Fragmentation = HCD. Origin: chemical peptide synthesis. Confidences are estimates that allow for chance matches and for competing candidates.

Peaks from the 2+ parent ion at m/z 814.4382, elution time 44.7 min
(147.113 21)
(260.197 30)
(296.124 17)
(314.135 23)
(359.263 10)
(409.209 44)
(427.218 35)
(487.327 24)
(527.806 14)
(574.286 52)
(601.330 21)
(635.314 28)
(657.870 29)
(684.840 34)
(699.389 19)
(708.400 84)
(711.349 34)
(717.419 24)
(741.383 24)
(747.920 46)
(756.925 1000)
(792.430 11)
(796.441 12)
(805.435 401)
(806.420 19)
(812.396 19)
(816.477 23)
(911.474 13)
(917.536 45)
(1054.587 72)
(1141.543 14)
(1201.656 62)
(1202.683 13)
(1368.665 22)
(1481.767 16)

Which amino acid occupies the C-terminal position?
That is lysine (K).

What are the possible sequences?
DPTLFHTVTEQVLK (0.99)

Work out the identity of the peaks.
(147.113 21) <y1>
(260.197 30) <y2>
(296.124 17) <b3-H2O>
(314.135 23) <b3>
(359.263 10) <y3>
(409.209 44) <b4-H2O>
(427.218 35) <b4>
(487.327 24) <y4>
(527.806 14) <y9(2+)>
(574.286 52) <b5>
(601.330 21) <y10(2+)>
(635.314 28) <b11(2+)>
(657.870 29) <y11(2+)>
(684.840 34) <b12(2+)>
(699.389 19) <y12-H2O(2+)>
(708.400 84) <y12(2+)>
(711.349 34) <b6>
(717.419 24) <y6>
(741.383 24) <b13(2+)>
(747.920 46) <y13-H2O(2+)>
(756.925 1000) <y13(2+)>
(792.430 11) <n/a>
(796.441 12) <n/a>
(805.435 401) <precursor-H2O(2+)>
(806.420 19) <n/a>
(812.396 19) <b7>
(816.477 23) <y7>
(911.474 13) <b8>
(917.536 45) <y8>
(1054.587 72) <y9>
(1141.543 14) <b10>
(1201.656 62) <y10>
(1202.683 13) <n/a>
(1368.665 22) <b12>
(1481.767 16) <b13>

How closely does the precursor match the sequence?
The error is +0.1 ppm, given a calculated m/z of 814.4381.

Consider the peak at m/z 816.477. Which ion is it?
Ion y7 is the peak at m/z 816.477: the last 7 residues (VTEQVLK), charge 1+.

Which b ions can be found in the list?
b3, b4, b5, b6, b7, b8, b10, b11, b12 and b13.

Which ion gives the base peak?
At m/z 756.925: y13(2+), corresponding to the last 13 residues (PTLFHTVTEQVLK), charge 2+.